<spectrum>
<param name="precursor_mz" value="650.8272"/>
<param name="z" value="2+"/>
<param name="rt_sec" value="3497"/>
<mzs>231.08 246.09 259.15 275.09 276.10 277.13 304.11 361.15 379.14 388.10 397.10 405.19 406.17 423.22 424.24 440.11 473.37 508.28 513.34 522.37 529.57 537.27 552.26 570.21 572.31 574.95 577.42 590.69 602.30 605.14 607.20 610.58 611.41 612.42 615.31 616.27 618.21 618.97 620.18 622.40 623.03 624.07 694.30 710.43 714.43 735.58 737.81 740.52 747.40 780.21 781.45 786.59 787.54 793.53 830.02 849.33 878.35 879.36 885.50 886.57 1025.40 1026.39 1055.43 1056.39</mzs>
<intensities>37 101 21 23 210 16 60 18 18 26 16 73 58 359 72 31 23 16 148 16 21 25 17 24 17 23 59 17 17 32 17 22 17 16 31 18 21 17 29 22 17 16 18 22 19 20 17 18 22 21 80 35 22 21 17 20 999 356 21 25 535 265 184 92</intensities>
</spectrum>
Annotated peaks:
246.09  y2 +AR
361.15  y3 +D
781.45  y6 +SWF
878.35  y7 +P
1025.40  y8 +F
513.34  y8²⁺
577.42  y9²⁺ +K
276.10  b2 +FK
423.22  b3 +F
1055.43  b8
259.15  b2-NH3
405.19  b3-H2O
424.24  b3+i
879.36  y7+i
1026.39  y8+i
1056.39  b8+i
Proposed sequence: FKFPSWFDAR (0.99)
Molecular formula: C65H85N15O14 | Explained intensity: 77% | Backbone bonds with an ion: 6 of 9 | Measured neutral mass: 1299.640 Da | Order taken from the database: S5-F7, A9-R10

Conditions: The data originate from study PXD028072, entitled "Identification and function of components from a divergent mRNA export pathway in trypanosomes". Biological source: Trypanosoma cruzi Dm28c. Sample conditions: strain: Dm28c; treatment: pull-down bait TcSub2. The enzyme used for digestion was trypsin. Note that the instrument was LTQ Orbitrap XL ETD. Fragment tolerance: 0.5 m/z.